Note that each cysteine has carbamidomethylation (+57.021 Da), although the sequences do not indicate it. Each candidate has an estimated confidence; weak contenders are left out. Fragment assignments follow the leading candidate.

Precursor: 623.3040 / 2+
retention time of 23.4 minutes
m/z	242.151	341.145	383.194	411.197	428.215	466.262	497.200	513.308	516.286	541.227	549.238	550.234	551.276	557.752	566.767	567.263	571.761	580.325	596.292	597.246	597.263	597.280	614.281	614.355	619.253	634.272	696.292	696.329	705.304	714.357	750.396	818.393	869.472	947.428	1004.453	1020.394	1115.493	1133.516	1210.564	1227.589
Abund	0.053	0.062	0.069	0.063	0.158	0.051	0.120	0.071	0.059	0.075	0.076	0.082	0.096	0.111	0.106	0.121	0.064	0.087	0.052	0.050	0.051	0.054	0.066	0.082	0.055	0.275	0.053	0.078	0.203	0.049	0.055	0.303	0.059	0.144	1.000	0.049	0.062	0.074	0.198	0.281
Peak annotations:
705.304,y7
818.393,y8
1004.453,y10
566.767,y11^2+
242.151,b2
428.215,b4
1115.493,y11-17
557.752,y11-18^2+
Rank 1: LQEGLDSSGDPK (confidence 0.85)
Intensity explained: 41%
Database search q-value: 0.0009
Residues the ladder does not order: E3-G4, D6-K12

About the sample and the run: Digest: trypsin. Mass spectrometer used: Q Exactive.